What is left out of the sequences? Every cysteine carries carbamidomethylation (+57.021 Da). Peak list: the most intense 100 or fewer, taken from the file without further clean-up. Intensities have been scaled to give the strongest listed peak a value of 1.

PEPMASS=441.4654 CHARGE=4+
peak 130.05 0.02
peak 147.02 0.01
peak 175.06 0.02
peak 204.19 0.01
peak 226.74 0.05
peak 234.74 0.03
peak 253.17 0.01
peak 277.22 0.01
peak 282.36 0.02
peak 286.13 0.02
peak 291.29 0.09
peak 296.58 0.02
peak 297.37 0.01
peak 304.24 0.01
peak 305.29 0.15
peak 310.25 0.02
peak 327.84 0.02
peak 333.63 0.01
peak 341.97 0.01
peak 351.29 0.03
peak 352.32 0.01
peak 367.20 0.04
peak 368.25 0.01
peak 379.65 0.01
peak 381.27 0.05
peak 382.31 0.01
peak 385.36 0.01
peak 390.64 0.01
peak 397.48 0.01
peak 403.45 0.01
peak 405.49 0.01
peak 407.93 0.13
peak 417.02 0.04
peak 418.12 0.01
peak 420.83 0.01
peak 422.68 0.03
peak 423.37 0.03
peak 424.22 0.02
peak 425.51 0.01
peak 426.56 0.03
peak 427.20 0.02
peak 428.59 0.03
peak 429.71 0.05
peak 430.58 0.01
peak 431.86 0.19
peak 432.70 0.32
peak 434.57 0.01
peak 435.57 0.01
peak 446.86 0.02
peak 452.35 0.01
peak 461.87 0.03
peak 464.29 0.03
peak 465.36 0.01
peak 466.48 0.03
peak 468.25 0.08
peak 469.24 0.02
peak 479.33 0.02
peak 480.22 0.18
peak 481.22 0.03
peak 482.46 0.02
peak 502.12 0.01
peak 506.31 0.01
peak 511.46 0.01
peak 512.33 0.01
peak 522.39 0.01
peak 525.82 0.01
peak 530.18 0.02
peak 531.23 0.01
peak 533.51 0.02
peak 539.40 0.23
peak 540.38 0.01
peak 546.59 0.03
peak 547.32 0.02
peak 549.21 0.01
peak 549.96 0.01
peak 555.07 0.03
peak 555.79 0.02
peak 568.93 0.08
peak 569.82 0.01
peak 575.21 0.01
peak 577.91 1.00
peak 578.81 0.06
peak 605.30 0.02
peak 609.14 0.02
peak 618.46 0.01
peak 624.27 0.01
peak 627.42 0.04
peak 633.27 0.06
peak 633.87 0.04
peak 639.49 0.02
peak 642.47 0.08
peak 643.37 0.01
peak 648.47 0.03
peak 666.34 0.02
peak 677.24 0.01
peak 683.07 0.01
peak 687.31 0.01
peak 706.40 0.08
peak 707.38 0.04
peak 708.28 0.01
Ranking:
1) DHNIEGDKLSWSAYK, 99%
Modifications: none
Formula: C78H115N21O26
Precursor error: +0.2 ppm
Explained intensity: 45%
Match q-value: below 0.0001
Protein match: Reticulocalbin-3 (CGI_10008850, K1PH89)
Residues: 132-146
Species: Magallana gigas
Observed mass: 1761.832 Da
Order not shown by the fragments: D1-N3, G6-W11, A13-K15
Labelled peaks:
305.29 → b5++
367.20 → b3
368.25 → b3 isotope
381.27 → y3
382.31 → y3 isotope
432.70 → b11+++
468.25 → y4
469.24 → y4 isotope
480.22 → b4
481.22 → b4 isotope
577.91 → y10++
642.47 → y11++

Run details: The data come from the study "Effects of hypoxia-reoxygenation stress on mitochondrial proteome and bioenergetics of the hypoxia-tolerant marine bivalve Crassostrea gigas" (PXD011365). Derived from Magallana gigas. The sample: material: gill mitochondria; extract: phosphoprotein-enriched mitochondrial proteins. Protein digestion was performed with trypsin. Fragments were measured at unit resolution, so match them within 0.5 m/z.